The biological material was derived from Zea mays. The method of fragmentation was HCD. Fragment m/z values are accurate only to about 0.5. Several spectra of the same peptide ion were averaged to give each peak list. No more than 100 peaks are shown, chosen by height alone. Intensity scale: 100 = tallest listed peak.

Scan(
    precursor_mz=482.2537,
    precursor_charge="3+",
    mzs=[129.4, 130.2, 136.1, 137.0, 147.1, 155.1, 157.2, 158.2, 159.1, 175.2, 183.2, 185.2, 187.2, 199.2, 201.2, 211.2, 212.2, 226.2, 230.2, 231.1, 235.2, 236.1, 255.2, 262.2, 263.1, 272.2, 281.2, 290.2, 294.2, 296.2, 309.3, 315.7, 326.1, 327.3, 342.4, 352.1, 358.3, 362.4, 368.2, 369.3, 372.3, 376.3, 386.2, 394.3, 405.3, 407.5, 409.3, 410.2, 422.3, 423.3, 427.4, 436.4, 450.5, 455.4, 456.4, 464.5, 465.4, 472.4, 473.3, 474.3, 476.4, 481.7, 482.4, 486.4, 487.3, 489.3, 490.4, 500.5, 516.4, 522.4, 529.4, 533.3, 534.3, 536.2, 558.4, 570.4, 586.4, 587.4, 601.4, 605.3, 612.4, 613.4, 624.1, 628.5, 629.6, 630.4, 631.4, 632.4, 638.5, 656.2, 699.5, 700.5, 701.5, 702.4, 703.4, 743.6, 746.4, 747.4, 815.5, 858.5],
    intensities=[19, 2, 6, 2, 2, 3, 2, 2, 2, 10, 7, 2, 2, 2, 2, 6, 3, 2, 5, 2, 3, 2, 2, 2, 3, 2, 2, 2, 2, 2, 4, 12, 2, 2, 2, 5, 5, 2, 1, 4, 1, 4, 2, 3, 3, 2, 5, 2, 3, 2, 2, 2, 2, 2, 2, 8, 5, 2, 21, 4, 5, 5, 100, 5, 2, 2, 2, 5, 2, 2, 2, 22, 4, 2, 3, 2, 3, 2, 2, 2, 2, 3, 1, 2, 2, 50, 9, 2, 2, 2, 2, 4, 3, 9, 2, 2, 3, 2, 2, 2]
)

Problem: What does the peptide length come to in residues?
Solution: It has 13 residues.

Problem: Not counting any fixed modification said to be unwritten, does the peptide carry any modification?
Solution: Yes. Present: oxidation on M5.

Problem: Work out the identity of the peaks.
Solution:
175.2 → y1 +R
405.3 → y3 +TE
476.4 → y4 +A
533.3 → y5 +G
630.4 → y6 +P
315.7 → y6^2
743.6 → y7 +L
858.5 → y8 +D
230.2 → b2 +TK
702.4 → b6
352.1 → b6^2
815.5 → b7 +L
309.3 → b3-18
422.3 → b4-18
534.3 → y5 M+1
631.4 → y6 M+1
703.4 → b6 M+1

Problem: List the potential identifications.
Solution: TKPLM(+15.99)DLPGATER, secure, 99%

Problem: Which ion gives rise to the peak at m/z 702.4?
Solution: Assignment for m/z 702.4: b6, i.e. the first 6 residues (TKPLMD), charge 1+.

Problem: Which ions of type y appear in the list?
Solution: y1, y3, y4, y5, y6, y7 and y8.